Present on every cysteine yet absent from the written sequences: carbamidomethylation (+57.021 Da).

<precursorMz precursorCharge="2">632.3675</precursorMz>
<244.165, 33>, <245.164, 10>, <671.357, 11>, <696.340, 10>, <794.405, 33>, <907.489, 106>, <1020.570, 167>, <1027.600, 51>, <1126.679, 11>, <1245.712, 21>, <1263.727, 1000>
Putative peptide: HVEK(+86.04)DVLIPK
How sure: fairly high
Close rivals: none close
Theoretical neutral mass: 1262.7234 Da; Precursor error: -2.4 ppm; Share of listed intensity explained: 96%; Bonds covered: 5 of 9; Protein match: COX assembly mitochondrial protein homolog (Cmc1, Q9CPZ8); Protein positions: 12-21; Taxon: Mus musculus; Neutral mass: 1262.720 Da; Order not shown by the fragments: E3-V6, P9-K10
Ions assigned: 244.165 [y2], 1027.600 [y8], 1126.679 [y9], 794.405 [b6], 907.489 [b7], 1020.570 [b8], 1263.727 [precursor]

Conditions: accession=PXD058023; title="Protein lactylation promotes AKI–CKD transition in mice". The biological material was derived from Mus musculus. The sample: material: kidney. Protein cleavage by trypsin. Acquisition was done on timsTOF Pro. Multiply charged fragments may be listed at their singly charged m/z, since the data were charge-deconvoluted.